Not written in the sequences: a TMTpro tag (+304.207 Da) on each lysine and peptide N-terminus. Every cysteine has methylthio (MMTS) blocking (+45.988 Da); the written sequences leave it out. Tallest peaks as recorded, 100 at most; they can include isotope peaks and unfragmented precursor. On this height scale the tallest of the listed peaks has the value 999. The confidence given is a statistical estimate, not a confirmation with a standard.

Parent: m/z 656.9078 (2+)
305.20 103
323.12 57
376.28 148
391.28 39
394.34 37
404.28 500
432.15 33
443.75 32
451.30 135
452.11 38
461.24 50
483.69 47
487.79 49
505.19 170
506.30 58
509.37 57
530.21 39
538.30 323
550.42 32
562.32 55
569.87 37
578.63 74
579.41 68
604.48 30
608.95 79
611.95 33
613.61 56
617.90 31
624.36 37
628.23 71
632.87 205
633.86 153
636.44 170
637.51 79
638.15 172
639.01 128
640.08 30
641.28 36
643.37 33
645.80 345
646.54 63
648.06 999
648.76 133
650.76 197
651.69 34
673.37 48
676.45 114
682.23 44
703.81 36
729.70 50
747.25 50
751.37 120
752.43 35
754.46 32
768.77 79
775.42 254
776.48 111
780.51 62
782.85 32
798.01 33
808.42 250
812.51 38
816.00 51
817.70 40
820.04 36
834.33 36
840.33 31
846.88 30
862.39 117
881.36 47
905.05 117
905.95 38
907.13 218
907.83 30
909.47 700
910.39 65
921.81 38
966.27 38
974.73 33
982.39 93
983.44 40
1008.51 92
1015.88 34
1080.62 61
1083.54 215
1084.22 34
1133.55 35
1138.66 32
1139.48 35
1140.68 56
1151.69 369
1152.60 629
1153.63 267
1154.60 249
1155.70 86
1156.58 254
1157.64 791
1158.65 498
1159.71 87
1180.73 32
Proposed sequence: VTGNVSK - 0.98
Calculated mass: 1311.8007 Da | Precursor mass error: +0.2 ppm | Intensity explained: 34% | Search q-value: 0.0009 | Source protein: Replication factor C subunit 1 (RFC1, P35251) | Residues: 437-443 | Protein's organism: Homo sapiens | Neutral mass: 1311.801 Da
Explained peaks:
| m/z | ion |
|---|---|
| 376.28 | a1+ |
| 404.28 | b1+ |
| 451.30 | y1+ |
| 452.11 | y1+ isotope |
| 505.19 | b2+ |
| 506.30 | b2+ isotope |
| 538.30 | y2+ |
| 562.32 | b3+ |
| 648.06 | parent-H2O++ |
| 676.45 | b4+ |
| 751.37 | y4+ |
| 752.43 | y4+ isotope |
| 775.42 | b5+ |
| 776.48 | b5+ isotope |
| 808.42 | y5+ |
| 862.39 | b6+ |
| 909.47 | y6+ |
| 910.39 | y6+ isotope |

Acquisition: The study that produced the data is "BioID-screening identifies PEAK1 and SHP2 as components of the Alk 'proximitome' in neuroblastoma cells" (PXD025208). Organism of origin: Homo sapiens. The study used BioID proximity labelling to identify proteins near the receptor tyrosine kinase ALK in neuroblastoma cells. Cells expressing inducible ALK-BirA* fusions were stimulated with ALKAL ligands with or without the ALK inhibitor lorlatinib. Biotinylated proteins were pulled down and quantified by TMT multiplexing. Experimental condition: strain: neuroblastoma cell line expressing inducible ALK-BirA*; material: cells; extract: streptavidin pull-down of biotinylated proteins. The digest was prepared with trypsin. Data were collected with CID fragmentation on Orbitrap Fusion Lumos. MS2 resolution: low (0.5 m/z tolerance).